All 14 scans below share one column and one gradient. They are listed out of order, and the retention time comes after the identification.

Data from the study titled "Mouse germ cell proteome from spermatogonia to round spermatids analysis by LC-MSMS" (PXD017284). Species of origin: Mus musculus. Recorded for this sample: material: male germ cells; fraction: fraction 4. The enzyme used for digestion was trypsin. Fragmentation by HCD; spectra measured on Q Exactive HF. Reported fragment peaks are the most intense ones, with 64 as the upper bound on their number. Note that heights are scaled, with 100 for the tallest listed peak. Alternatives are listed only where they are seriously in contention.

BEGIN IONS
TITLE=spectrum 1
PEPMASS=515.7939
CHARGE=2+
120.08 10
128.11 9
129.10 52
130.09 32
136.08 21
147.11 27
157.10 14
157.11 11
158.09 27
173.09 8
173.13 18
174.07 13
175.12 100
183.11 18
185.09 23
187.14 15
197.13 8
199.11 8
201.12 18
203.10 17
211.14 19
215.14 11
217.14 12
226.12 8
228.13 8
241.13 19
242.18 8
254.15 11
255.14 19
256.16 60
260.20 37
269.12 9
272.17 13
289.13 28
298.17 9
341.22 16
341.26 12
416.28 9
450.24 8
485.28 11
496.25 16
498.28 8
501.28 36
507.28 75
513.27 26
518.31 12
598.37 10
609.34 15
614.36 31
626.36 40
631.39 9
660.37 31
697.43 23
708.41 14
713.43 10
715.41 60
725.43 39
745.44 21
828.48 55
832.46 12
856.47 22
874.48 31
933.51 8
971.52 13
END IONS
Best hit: RENILVMR (0.99)
Fragment matches: {"y1-H2O": 157.11, "y1-NH3": 158.09, "y1": 175.12, "b2-NH3": 269.12, "y2-NH3": 289.13, "internal NIL": 341.22, "a4": 485.28, "b4-NH3": 496.25, "y4-NH3": 501.28, "prec-NH3++": 507.28, "b4": 513.27, "y4": 518.31, "b5-NH3": 609.34, "y5-NH3": 614.36, "b5": 626.36, "y5": 631.39, "a6": 697.43, "b6-NH3": 708.41, "b6": 725.43, "y6": 745.44, "b7": 856.47, "y7": 874.48}
Further peaks fit a co-eluting peptide: VTATPLMTAK/2 at m/z 516.79, with y1 147.11, b2 201.12, y4 450.24, y6 660.37, y8 832.46, y9 933.51
tR = 34.0 min

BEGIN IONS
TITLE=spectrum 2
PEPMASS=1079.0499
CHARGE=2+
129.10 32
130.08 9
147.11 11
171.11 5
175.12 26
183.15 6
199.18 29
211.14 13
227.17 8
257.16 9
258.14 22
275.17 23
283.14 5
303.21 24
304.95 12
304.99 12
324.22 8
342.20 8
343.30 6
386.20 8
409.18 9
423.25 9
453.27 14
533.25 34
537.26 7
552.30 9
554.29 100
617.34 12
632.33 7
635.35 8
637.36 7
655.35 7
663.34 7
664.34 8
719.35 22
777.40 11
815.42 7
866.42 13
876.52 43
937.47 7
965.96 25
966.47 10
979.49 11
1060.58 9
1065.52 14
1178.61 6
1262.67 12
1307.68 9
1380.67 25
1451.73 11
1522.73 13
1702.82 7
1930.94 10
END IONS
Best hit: LLPSSHAAC[Carbamidomethyl]LQIFSVEEQK (0.99)
Fragment matches: {"y1-H2O": 129.10, "y1-NH3": 130.08, "y1": 147.11, "internal LP-CO": 183.15, "a2": 199.18, "internal LP": 211.14, "b2": 227.17, "y2-H2O": 257.16, "y2-NH3": 258.14, "y2": 275.17, "b3": 324.22, "y3-H2O": 386.20, "internal PSSH": 409.18, "y4": 533.25, "y9++": 554.29, "b6-H2O": 617.34, "y5": 632.33, "b6": 635.35, "y6": 719.35, "y7": 866.42, "b9": 937.47, "y17++": 965.96, "y8": 979.49, "b11": 1178.61, "y11": 1380.67, "y12": 1451.73, "y13": 1522.73, "y17": 1930.94}
tR = 66.3 min

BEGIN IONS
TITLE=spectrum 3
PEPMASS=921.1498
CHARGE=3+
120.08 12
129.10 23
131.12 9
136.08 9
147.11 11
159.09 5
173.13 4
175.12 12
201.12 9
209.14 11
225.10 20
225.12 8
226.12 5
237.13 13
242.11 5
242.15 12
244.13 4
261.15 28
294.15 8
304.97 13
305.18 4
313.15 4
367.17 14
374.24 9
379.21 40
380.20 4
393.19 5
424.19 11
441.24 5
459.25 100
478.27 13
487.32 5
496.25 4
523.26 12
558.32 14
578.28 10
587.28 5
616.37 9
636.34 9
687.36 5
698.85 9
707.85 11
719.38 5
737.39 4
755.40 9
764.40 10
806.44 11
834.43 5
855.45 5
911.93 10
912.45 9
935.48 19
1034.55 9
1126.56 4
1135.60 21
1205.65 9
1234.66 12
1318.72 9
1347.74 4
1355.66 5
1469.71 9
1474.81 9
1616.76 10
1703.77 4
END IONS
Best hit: LQHVSTAPHLDQSIVTVTFEVPGSAK (0.99)
Fragment matches: {"immonium F": 120.08, "y1-H2O": 129.10, "y1": 147.11, "y2-NH3": 201.12, "internal HV-CO": 209.14, "b2-NH3": 225.12, "internal HV": 237.13, "internal PGS": 242.11, "b2": 242.15, "y3": 305.18, "internal PGSA": 313.15, "b3": 379.21, "y5-H2O": 441.24, "y5": 459.25, "b4": 478.27, "y6": 558.32, "y7": 687.36, "b13-H2O++": 698.85, "b13++": 707.85, "b7-H2O": 719.38, "b7": 737.39, "b14-H2O++": 755.40, "b14++": 764.40, "b8": 834.43, "b16-H2O++": 855.45, "y9": 935.48, "y10": 1034.55, "y11": 1135.60, "y12": 1234.66, "y13": 1347.74}
Further peaks fit a co-eluting peptide: TQHGVLSQQFVELINK/2 at m/z 921.00, with y2 261.15, b3 367.17, y3 374.24, b4 424.19, y4 487.32, b5 523.26, y5 616.37, b10 1126.56, y10 1205.65, y11 1318.72
tR = 68.8 min

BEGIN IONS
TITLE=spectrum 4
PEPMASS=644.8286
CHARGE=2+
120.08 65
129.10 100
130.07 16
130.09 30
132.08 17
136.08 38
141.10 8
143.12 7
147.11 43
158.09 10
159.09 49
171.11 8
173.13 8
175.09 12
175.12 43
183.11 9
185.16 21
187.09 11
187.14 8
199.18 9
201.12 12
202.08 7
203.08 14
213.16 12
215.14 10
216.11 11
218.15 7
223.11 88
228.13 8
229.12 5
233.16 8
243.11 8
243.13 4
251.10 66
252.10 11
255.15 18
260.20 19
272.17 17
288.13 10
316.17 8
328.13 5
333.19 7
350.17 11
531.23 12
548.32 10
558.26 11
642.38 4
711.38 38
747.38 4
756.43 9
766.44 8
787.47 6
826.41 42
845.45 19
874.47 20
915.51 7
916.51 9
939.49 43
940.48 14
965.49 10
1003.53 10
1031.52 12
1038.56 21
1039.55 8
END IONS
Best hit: SYVIDYYLPR (0.99)
Fragment matches: {"immonium Y": 136.08, "y1-NH3": 158.09, "y1": 175.12, "a2": 223.11, "b2": 251.10, "y2-NH3": 255.15, "y2": 272.17, "b3": 350.17, "y4": 548.32, "y5": 711.38, "y6": 826.41, "y7": 939.49, "y8": 1038.56}
tR = 70.9 min

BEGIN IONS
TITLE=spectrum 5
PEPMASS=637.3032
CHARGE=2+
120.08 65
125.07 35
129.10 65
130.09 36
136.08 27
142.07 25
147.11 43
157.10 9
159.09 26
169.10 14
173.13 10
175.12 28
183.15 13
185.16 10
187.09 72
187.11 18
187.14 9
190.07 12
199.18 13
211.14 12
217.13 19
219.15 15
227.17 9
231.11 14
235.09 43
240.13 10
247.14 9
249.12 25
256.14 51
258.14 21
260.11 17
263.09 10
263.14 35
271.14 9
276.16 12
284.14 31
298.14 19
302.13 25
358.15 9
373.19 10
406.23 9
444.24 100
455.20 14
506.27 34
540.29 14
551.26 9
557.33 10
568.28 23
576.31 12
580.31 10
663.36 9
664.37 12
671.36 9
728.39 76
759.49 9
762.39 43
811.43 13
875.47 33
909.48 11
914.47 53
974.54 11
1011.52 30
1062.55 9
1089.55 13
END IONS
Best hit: MMPWGNLPAEK (0.99)
Fragment matches: {"y1-H2O": 129.10, "y1-NH3": 130.09, "y1": 147.11, "immonium W": 159.09, "a2": 235.09, "y2-H2O": 258.14, "b2": 263.09, "y2": 276.16, "internal PAE": 298.14, "internal WGN": 358.15, "y4": 444.24, "internal PWGN": 455.20, "y9++": 506.27, "y5": 557.33, "internal PWGNL": 568.28, "y7": 728.39, "y8": 914.47, "y9": 1011.52}
tR = 63.8 min

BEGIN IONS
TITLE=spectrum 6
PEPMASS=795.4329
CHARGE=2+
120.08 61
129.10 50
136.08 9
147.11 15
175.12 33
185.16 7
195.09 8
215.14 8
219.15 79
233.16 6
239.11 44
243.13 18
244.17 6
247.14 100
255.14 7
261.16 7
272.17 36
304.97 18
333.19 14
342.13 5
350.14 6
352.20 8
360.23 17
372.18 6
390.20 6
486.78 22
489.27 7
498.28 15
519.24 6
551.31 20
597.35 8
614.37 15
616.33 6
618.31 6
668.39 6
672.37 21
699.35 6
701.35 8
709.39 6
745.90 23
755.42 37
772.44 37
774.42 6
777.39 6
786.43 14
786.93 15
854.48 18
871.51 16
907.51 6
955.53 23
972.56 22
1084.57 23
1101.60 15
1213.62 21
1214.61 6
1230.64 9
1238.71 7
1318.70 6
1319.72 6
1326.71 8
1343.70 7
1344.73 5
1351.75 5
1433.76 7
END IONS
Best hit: VFLEETVSAVSRPR (0.99)
Fragment matches: {"immonium F": 120.08, "y1": 175.12, "internal LE-CO": 215.14, "a2": 219.15, "internal FL-CO": 233.16, "internal LE": 243.13, "b2": 247.14, "y2-NH3": 255.14, "internal FL": 261.16, "y2": 272.17, "b3": 360.23, "internal LEE": 372.18, "internal FLE": 390.20, "y9++": 486.78, "b4": 489.27, "y4-NH3": 498.28, "internal FLEE": 519.24, "y10++": 551.31, "y5-NH3": 597.35, "y5": 614.37, "b5": 618.31, "y6-NH3": 668.39, "y12++": 672.37, "b6-H2O": 701.35, "y13++": 745.90, "y7-NH3": 755.42, "y7": 772.44, "prec-H2O++": 786.43, "prec-H2O++ M+1": 786.93, "y8-NH3": 854.48, "y8": 871.51, "y9-NH3": 955.53, "y9": 972.56, "y10-NH3": 1084.57, "y10": 1101.60, "y11-NH3": 1213.62, "y11": 1230.64, "b12": 1318.70, "y12-NH3": 1326.71}
tR = 53.2 min

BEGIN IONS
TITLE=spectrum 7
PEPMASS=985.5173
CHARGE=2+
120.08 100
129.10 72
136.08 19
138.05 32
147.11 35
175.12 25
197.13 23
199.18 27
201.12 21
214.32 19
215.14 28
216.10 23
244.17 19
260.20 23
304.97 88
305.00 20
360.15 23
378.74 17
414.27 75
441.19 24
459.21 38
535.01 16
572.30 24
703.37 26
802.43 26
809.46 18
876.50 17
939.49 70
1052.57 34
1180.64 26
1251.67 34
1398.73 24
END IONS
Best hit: EITDLFAQLHVSSRPEK (0.99)
Fragment matches: {"immonium F": 120.08, "y1-H2O": 129.10, "y1": 147.11, "a2": 215.14, "b4-H2O": 441.19, "b4": 459.21, "b5": 572.30, "y6": 703.37, "y7": 802.43, "y8": 939.49, "y9": 1052.57, "y10": 1180.64, "y11": 1251.67, "y12": 1398.73}
tR = 68.9 min

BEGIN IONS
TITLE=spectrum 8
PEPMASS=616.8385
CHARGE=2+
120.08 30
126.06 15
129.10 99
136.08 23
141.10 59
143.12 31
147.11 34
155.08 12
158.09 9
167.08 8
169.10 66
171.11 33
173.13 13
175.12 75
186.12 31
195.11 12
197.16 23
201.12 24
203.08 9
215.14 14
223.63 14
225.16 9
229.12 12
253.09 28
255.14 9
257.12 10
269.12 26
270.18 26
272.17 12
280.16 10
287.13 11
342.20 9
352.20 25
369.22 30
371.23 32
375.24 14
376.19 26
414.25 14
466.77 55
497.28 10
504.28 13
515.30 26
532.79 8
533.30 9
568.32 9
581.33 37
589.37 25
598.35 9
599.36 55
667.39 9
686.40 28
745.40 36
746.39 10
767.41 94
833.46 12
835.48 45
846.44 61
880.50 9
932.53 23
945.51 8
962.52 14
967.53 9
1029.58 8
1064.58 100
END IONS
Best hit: APPSLPHSASLR (0.99)
Fragment matches: {"a2": 141.10, "y1-NH3": 158.09, "b2": 169.10, "y1": 175.12, "y3": 375.24, "y10++": 532.79, "y5": 533.30, "y11++": 581.33, "y7": 767.41, "y8": 880.50, "y9": 967.53, "y10": 1064.58}
Further peaks fit a co-eluting peptide: ATNVTFQTPPR/2 at m/z 616.32, with y2 272.17, b3 287.13, y3 369.22, y7 846.44, y8 945.51
tR = 34.0 min

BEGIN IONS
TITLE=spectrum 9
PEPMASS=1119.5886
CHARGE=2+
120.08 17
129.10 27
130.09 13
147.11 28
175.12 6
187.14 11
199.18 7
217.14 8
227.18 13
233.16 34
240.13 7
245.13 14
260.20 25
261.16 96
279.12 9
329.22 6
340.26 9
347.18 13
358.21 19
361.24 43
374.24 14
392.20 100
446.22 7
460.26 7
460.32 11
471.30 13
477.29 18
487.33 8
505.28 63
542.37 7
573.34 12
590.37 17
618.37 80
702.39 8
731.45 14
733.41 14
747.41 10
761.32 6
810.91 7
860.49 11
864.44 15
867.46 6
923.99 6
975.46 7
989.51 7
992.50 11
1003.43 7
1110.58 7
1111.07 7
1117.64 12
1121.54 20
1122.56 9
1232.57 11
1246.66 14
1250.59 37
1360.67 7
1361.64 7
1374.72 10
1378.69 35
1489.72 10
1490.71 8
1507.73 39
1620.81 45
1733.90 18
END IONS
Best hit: LFMLLLEKEEQMDGTVTLK (0.99)
Fragment matches: {"immonium F": 120.08, "y1-H2O": 129.10, "y1-NH3": 130.09, "y1": 147.11, "internal LL-CO": 199.18, "internal ML-CO": 217.14, "internal LL": 227.18, "a2": 233.16, "internal ML": 245.13, "y2": 260.20, "b2": 261.16, "internal FM": 279.12, "internal LLL": 340.26, "internal MLL": 358.21, "y3": 361.24, "b3": 392.20, "internal MLLL": 471.30, "a4": 477.29, "b4": 505.28, "a5": 590.37, "b5": 618.37, "b6": 731.45, "y7": 733.41, "b13++": 810.91, "b7": 860.49, "y8": 864.44, "y15++": 867.46, "y16++": 923.99, "y17++": 989.51, "y9": 992.50, "prec-H2O++": 1110.58, "prec-NH3++": 1111.07, "b9": 1117.64, "y10": 1121.54, "y11-H2O": 1232.57, "b10": 1246.66, "y11": 1250.59, "y12-H2O": 1360.67, "b11": 1374.72, "y12": 1378.69, "y13-H2O": 1489.72, "y13-NH3": 1490.71, "y13": 1507.73, "b13": 1620.81, "y15": 1733.90}
tR = 79.7 min

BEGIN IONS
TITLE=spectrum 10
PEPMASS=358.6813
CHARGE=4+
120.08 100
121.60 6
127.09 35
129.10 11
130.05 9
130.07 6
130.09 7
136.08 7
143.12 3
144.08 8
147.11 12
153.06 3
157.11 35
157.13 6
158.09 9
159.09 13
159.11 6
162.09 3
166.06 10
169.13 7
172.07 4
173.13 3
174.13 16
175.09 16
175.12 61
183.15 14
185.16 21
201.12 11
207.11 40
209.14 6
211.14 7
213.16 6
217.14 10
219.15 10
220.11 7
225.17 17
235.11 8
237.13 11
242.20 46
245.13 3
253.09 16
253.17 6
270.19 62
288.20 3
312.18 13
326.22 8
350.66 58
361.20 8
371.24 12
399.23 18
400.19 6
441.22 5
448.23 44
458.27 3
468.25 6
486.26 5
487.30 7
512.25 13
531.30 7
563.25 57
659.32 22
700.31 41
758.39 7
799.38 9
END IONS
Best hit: RLESFVHDSWR (0.99)
Fragment matches: {"immonium F": 120.08, "b2-NH3++": 127.09, "y1-H2O": 157.11, "y1-NH3": 158.09, "immonium W": 159.09, "y1": 175.12, "internal SF-CO": 207.11, "internal VH-CO": 209.14, "internal SF": 235.11, "internal VH": 237.13, "a2": 242.20, "internal HD": 253.09, "b2-NH3": 253.17, "b2": 270.19, "y5++": 350.66, "y2": 361.20, "a3": 371.24, "b3": 399.23, "y6++": 400.19, "y3": 448.23, "a4": 458.27, "b4-H2O": 468.25, "b4": 486.26, "y4": 563.25, "y5": 700.31, "y6": 799.38}
Further peaks fit a co-eluting peptide: AMLVFAEHR/3 at m/z 358.52, with y2 312.18, y3 441.22, y4 512.25, y5 659.32, y6 758.39
tR = 43.7 min

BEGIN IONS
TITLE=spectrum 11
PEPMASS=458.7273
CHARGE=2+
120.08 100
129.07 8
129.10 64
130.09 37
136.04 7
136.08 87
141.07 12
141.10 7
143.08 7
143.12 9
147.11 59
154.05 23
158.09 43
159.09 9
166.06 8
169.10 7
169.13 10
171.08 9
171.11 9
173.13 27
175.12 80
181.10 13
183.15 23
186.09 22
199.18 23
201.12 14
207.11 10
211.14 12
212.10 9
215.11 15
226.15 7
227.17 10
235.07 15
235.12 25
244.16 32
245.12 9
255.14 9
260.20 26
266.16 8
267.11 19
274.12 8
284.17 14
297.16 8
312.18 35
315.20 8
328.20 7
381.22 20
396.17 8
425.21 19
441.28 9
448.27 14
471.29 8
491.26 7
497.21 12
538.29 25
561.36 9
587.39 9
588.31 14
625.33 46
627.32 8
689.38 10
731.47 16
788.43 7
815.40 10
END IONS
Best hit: GSFSLYSR (0.99)
Fragment matches: {"immonium F": 120.08, "immonium Y": 136.08, "y1-NH3": 158.09, "y1": 175.12, "y2-NH3": 245.12, "b3-H2O": 274.12, "y3": 425.21, "y4": 538.29, "y5": 625.33}
tR = 42.8 min

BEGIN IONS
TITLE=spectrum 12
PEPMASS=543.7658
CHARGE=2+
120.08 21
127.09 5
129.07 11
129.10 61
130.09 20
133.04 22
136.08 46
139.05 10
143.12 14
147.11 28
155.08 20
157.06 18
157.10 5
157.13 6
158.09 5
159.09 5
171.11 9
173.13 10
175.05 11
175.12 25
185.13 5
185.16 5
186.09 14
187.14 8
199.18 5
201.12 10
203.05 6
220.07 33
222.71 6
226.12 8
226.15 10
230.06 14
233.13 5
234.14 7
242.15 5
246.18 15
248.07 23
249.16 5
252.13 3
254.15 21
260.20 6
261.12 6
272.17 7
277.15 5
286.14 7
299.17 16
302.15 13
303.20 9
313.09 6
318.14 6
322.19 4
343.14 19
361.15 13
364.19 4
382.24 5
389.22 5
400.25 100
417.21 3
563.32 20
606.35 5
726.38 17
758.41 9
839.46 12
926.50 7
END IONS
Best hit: C[Carbamidomethyl]SLYYPGVK (0.99)
Fragment matches: {"internal PG-CO": 127.09, "y1-H2O": 129.10, "y1-NH3": 130.09, "a1": 133.04, "immonium Y": 136.08, "y1": 147.11, "internal PG": 155.08, "internal GV": 157.10, "internal SL-CO": 173.13, "internal SL": 201.12, "a2": 220.07, "b2-H2O": 230.06, "internal YP-CO": 233.13, "y2": 246.18, "b2": 248.07, "internal LY-CO": 249.16, "internal PGV": 254.15, "internal YP": 261.12, "internal LY": 277.15, "y3": 303.20, "internal YPG": 318.14, "b3-H2O": 343.14, "b3": 361.15, "y4-H2O": 382.24, "y4": 400.25, "internal YPGV": 417.21, "y5": 563.32, "y6": 726.38, "y7": 839.46, "y8": 926.50}
tR = 43.4 min

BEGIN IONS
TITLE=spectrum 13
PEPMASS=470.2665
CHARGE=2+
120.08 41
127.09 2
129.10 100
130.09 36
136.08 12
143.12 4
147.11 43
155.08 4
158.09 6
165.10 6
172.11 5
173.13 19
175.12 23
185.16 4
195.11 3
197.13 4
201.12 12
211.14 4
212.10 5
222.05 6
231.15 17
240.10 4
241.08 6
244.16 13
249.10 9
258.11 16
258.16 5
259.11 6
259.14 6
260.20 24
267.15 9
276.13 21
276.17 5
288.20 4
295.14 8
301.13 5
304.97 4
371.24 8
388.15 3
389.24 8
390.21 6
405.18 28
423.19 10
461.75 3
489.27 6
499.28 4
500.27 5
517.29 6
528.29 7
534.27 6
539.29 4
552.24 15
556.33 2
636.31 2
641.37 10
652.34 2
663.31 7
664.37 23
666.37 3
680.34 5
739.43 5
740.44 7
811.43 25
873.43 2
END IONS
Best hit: KFFQEIK (0.99)
Fragment matches: {"immonium F": 120.08, "y1-H2O": 129.10, "y1-NH3": 130.09, "y1": 147.11, "b2-H2O": 258.16, "b2-NH3": 259.14, "y2": 260.20, "b4-H2O++": 267.15, "b2": 276.17, "y3": 389.24, "internal FQE": 405.18, "prec-NH3++": 461.75, "y4-H2O": 499.28, "y4-NH3": 500.27, "y4": 517.29, "b4-NH3": 534.27, "internal FFQE": 552.24, "a5": 652.34, "b5-NH3": 663.31, "y5": 664.37, "b5": 680.34, "y6": 811.43}
tR = 33.8 min

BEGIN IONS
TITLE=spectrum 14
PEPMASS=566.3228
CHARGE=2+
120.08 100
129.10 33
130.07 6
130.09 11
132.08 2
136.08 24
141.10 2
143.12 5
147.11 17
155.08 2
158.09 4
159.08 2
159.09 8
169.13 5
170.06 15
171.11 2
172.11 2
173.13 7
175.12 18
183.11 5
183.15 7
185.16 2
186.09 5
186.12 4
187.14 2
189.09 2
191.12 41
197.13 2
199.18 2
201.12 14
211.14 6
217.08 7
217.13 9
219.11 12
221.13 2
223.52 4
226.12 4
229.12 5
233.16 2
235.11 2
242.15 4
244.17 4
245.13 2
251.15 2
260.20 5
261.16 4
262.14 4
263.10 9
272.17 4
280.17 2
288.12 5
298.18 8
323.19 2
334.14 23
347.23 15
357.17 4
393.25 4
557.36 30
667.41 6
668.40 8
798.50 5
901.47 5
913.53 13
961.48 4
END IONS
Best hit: AFDLQPISLK (0.99)
Fragment matches: {"immonium F": 120.08, "y1-H2O": 129.10, "y1-NH3": 130.09, "y1": 147.11, "internal IS-CO": 173.13, "internal IS-H2O": 183.11, "internal PI-CO": 183.15, "a2": 191.12, "internal IS": 201.12, "internal PI": 211.14, "b2": 219.11, "internal QP": 226.12, "internal DL": 229.12, "internal FD-CO": 235.11, "internal LQ": 242.15, "y2": 260.20, "internal FD": 263.10, "internal PIS-H2O": 280.17, "internal PIS": 298.18, "b3": 334.14, "y3": 347.23, "internal DLQ": 357.17, "y5": 557.36, "y6-H2O": 667.41, "y6-NH3": 668.40, "y7": 798.50, "y8": 913.53}
tR = 68.6 min